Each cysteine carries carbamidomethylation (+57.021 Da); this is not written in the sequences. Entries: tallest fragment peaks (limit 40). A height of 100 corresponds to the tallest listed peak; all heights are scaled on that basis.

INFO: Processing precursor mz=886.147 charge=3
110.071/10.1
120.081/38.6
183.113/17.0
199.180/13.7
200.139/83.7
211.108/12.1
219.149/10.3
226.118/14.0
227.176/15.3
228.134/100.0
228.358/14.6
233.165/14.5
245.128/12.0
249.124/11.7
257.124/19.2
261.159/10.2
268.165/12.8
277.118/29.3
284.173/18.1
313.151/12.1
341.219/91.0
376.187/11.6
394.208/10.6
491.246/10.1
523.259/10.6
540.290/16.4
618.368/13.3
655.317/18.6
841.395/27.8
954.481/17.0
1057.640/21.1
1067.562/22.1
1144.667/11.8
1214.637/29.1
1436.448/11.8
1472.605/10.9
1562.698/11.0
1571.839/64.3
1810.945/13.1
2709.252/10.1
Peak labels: 284.173 y2, 540.290 y4, 655.317 y5, 841.395 y6, 954.481 y7, 1067.562 y8, 1214.637 y9, 1571.839 y12, 228.134 b2, 341.219 b3, 523.259 y4-NH3, 1810.945 y14-NH3, 211.108 b2-NH3, 200.139 a2, 199.180 internal-LL-CO, 226.118 internal-QP, 227.176 internal-LL, 233.165 internal-LF-CO, 245.128 internal-PF, 249.124 internal-FE-CO, 257.124 internal-QQ, 261.159 internal-LF, 277.118 internal-FE, 376.187 internal-FEV, 618.368 internal-PFLFL, 110.071 imm H, 120.081 imm F
Match: NLLLFEVQQPFLFLLWDQQHK (confidence 99%)
Mods: none
Monoisotopic mass: 2655.4213 Da
Explained intensity: 82%
Bonds covered: 10 of 20
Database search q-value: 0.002
Neutral mass: 2655.419 Da
Order taken from the database: N1-L2, L4-Q9, P10-L12, H20-K21

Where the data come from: Proteins were digested with trypsin. Acquisition instrument: Q Exactive.